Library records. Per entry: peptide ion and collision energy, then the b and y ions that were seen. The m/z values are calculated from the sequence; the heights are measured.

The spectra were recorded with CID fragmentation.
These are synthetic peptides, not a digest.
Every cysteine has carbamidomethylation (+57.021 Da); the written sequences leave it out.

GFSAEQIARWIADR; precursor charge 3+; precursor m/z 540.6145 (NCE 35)
175.119 1 y1
205.097 5 b2
290.146 1 y2
292.129 2 b3
330.677 1 y5^2
361.183 27 y3
408.727 8 y6^2
444.246 11 y7^2
474.267 7 y4
480.749 25 b9^2
492.209 1 b5
500.788 3 y8^2
564.817 11 y9^2
573.788 15 b10^2
629.339 15 y10^2
630.330 18 b11^2
660.346 15 y5
664.857 16 y11^2
665.849 4 b12^2
708.373 100 y12^2
733.352 2 b7
804.389 2 b8
960.490 2 b9
1146.569 1 b10

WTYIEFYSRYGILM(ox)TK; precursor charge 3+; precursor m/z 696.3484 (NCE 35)
288.134 7 b2
395.196 2 y3
451.198 3 b3
499.279 4 y8^2
508.280 7 y4
542.795 8 y9^2
564.282 3 b4
621.364 4 y5
623.798 6 b9^2
624.326 17 y10^2
678.385 39 y6
733.841 2 b11^2
762.382 28 y12^2
790.383 3 b12^2
818.924 18 y13^2
840.393 3 b6
841.449 9 y7
846.925 1 b13^2
900.455 100 y14^2
950.979 16 y15^2
970.966 4 b15^2
1003.456 1 b7
1246.589 1 b9

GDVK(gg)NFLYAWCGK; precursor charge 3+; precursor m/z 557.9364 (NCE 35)
204.134 2 y2
272.124 5 b3
275.626 1 y4^2
311.144 7 y5^2
364.165 8 y3
388.190 5 b6^2
392.676 55 y6^2
444.732 51 b7^2
449.218 7 y7^2
514.262 9 b4
522.752 6 y8^2
526.264 23 b8^2
550.244 37 y4
579.774 6 y9^2
621.281 50 y5
628.305 5 b5
654.822 5 b10^2
700.843 15 y10^2
734.838 2 b11^2
750.377 6 y11^2
763.348 4 b12^2
775.373 10 b6
784.345 100 y6
888.457 21 b7
897.429 4 y7
1051.521 3 b8

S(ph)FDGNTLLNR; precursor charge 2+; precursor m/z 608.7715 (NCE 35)
175.119 7 y1
289.162 34 y2
315.074 15 b2
365.714 1 y6^2
394.225 7 y7^2
402.246 72 y3
430.101 14 b3
451.738 9 y8^2
487.122 11 b4
515.330 100 y4
525.272 13 y9^2
601.165 13 b5
616.378 30 y5
702.213 12 b6
730.421 11 y6
787.442 45 y7
815.297 8 b7
902.469 17 y8
928.381 6 b8
1042.424 9 b9

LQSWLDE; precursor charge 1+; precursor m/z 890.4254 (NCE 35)
329.182 4 b3
376.171 8 y3
515.261 18 b4
562.251 19 y4
628.345 45 b5
649.283 55 y5
743.372 100 b6
777.341 9 y6

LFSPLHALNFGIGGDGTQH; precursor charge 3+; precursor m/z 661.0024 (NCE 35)
261.160 5 b2
284.135 1 y2
336.141 1 y7^2
348.192 3 b3
385.183 2 y3
392.683 8 y8^2
421.194 5 y9^2
442.204 10 y4
494.728 9 y10^2
497.279 1 b9^2
551.749 4 y11^2
557.231 11 y5
558.329 4 b5
570.814 8 b10^2
599.324 32 b11^2
608.291 4 y12^2
614.253 40 y6
643.810 3 y13^2
671.274 100 y7
684.377 24 b13^2
695.388 2 b6
712.888 8 b14^2
766.425 3 b7
770.401 12 b15^2
784.358 13 y8
798.912 3 b16^2
817.408 14 y16^2
841.380 16 y9
849.436 2 b17^2
860.924 65 y17^2
879.509 4 b8
913.465 2 b18^2
934.458 4 y18^2
988.448 1 y10
993.552 6 b9
1102.491 1 y11
1140.620 3 b10
1197.641 10 b11

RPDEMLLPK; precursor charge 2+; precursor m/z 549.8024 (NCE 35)
244.166 31 y2
254.161 5 b2
357.250 3 y3
369.188 8 b3
371.681 1 b6^2
428.223 2 b7^2
498.231 3 b4
601.374 3 y5
629.271 3 b5
730.417 9 y6
742.355 17 b6
845.444 5 y7
855.439 100 b7
942.496 3 y8

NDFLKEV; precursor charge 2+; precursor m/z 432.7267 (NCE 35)
230.077 42 b2
244.658 2 y4^2
247.129 4 y2
318.192 4 y5^2
374.187 19 b6^2
375.224 36 y3
377.146 39 b3
488.308 46 y4
490.230 18 b4
618.325 6 b5
635.376 100 y5
747.367 36 b6
750.403 5 y6